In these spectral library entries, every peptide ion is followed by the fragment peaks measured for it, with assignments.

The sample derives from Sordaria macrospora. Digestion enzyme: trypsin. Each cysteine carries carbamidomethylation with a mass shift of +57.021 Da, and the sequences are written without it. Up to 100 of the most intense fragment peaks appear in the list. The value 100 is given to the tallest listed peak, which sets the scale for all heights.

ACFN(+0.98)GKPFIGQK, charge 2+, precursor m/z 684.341
	110.071	3.9
	115.087	15.5
	120.081	46.7 "imm(F)"
	126.430	3.2
	129.102	44.6 "y1-18"
	130.086	13.3 "y1-17"
	131.118	21.0
	136.076	7.4
	143.082	3.7
	147.113	31.1 "y1"
	167.055	3.4
	173.129	7.1
	175.119	5.5
	185.128	3.2
	185.165	5.3
	186.087	11.8 "int GQ"
	198.537	3.0
	201.124	7.0
	204.080	29.2 "a2"
	213.159	4.5
	215.048	37.8
	223.108	8.3
	225.044	3.2
	225.123	11.5
	232.075	83.8 "b2"
	239.094	7.1
	242.150	28.2
	245.128	5.6 "int PF"
	258.146	4.0 "y2-17"
	260.196	6.1
	280.111	14.3
	283.140	8.3
	288.134	19.5
	299.171	9.3 "int IGQ"
	301.150	3.3 "int N(+0.98)GK"
	301.187	3.5
	332.191	26.7 "y3"
	355.069	12.4
	358.211	5.2 "int PFI"
	359.027	33.3
	360.223	12.1
	371.239	8.1
	379.141	3.1 "b3"
	400.218	3.7
	423.129	3.1
	429.088	19.5
	445.275	13.9 "y4"
	448.220	12.8 "int FN(+0.98)GK"
	456.208	4.3
	481.276	9.5
	487.298	4.1
	494.169	4.8 "b4"
	495.275	3.6 "y9(2+)"
	498.286	6.5
	513.336	8.2
	514.346	17.0
	543.287	3.1 "int PFIGQ"
	553.238	15.7
	558.336	14.0
	561.292	3.2
	568.810	20.9 "y10(2+)"
	595.808	3.5
	603.288	3.8
	648.822	16.2 "y11(2+)"
	657.401	5.9
	658.353	4.6
	666.332	3.4
	667.284	13.7
	675.335	4.3 "precursor-18(2+)"
	689.397	100.0 "y6"
	692.335	3.4
	723.450	3.0
	769.419	3.5
	805.422	9.5
	817.492	4.0 "y7"
	838.440	3.5
	840.462	5.5
	847.389	17.8
	857.508	4.5
	863.934	6.5
	874.518	50.5 "y8"
	904.431	22.6
	911.395	18.6
	943.347	4.9
	968.414	21.8
	971.525	5.7
	972.509	6.4 "y9-17"
	989.541	84.7 "y9"
	990.517	6.2
	1004.496	4.0
	1005.496	12.9
	1008.489	4.0
	1036.474	3.9
	1044.469	4.1
	1062.498	50.7
	1093.561	3.6
	1118.599	4.3
	1126.497	34.8
	1136.603	65.2 "y10"
	1227.666	3.7
Probability correct: 0.99